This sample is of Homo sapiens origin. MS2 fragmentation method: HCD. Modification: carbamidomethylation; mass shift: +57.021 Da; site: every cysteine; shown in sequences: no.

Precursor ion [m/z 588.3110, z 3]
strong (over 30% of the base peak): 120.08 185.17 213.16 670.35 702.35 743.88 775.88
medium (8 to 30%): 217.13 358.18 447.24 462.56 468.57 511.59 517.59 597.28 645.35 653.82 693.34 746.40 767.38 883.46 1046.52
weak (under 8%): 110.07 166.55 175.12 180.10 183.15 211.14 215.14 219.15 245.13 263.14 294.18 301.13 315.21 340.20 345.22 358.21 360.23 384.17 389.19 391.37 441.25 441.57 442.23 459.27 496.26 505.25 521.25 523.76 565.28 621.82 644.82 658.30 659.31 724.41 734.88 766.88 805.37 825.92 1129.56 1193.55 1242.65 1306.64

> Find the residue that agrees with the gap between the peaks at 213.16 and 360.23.
The spacing comes out at 147.07. That corresponds to phenylalanine (F), residue mass 147.07.

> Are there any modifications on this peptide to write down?
Yes. Mods: oxidation on M6.

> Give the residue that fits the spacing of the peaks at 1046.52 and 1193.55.
The difference is 147.03, which corresponds to methionine (M) with oxidation, residue mass 147.04.

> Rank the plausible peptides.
{"LVFPLM[+15.9949]YHTWNGIR": "high"}

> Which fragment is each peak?
185.17 is a2 | 702.35 is y11^2 | 775.88 is y12^2 | 213.16 is b2 | 670.35 is y11-64^2 | 743.88 is y12-64^2 | 120.08 is Imm-F | 468.57 is y11^3 | 653.82 is y10^2 | 746.40 is y6 | 1046.52 is y8 | 883.46 is y7 | 597.28 is y9^2 | 517.59 is y12^3 | 645.35 is y5 | 693.34 is y11-18^2 | 358.18 is int(PLM[+15.9949]) | 767.38 is y12-17^2 | 217.13 is int(FP-28) | 459.27 is y4 | 245.13 is int(FP) | 766.88 is y12-18^2 | 565.28 is y9-64^2 | 621.82 is y10-64^2 | 1129.56 is y9-64 | 644.82 is y10-18^2 | 175.12 is y1 | 1193.55 is y9 | 183.15 is int(PL-28) | 1306.64 is y10 | 521.25 is int(PLM[+15.9949]Y) | 442.23 is y7^2 | 211.14 is int(PL) | 523.76 is y8^2 | 505.25 is int(FPLM[+15.9949]) | 358.21 is int(FPL) | 345.22 is y3 | 1242.65 is y10-64 | 360.23 is b3 | 658.30 is int(PLM[+15.9949]YH) | 110.07 is Imm-H